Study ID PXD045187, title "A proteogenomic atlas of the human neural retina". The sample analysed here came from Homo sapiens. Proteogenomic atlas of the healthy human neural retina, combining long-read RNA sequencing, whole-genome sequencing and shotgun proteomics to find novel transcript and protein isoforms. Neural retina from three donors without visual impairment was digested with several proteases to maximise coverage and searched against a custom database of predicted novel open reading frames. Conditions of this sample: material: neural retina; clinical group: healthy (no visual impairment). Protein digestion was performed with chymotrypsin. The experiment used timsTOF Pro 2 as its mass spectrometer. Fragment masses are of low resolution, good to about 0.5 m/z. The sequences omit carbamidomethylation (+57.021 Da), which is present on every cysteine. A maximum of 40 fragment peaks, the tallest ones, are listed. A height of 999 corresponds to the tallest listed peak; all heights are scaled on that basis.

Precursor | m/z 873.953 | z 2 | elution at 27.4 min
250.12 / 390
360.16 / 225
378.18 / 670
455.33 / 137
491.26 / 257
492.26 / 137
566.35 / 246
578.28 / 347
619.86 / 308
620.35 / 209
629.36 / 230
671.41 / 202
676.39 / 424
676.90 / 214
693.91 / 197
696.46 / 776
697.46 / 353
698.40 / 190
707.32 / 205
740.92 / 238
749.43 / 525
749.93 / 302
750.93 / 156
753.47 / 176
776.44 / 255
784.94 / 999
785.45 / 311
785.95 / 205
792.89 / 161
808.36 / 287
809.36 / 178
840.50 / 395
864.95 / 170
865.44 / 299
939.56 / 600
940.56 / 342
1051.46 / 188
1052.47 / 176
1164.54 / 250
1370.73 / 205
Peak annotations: y(2) 250.12, y(3) 378.18, y(4) 491.26, y(5) 578.28, y(6) 707.32, y(7) 808.36, y(10) 1051.46, y(11) 1164.54, b(4) 455.33, b(6) 696.46, b(7) 753.47, b(8) 840.50, b(9) 939.56, b(14) 2+ 749.43, b(15) 2+ 784.94, y(3)-H2O 360.16, b(5)-NH3 566.35, precursor-H2O 2+ 864.95, b(6) isotope 697.46, y(7) isotope 809.36, b(9) isotope 940.56
Candidate sequences:
* LKVNQIGSVTESIQAC - 50%
* LKVNQIGSVTESLQAC - 50%
Mass alone cannot separate the I and L versions.
Precursor neutral mass: 1745.891 Da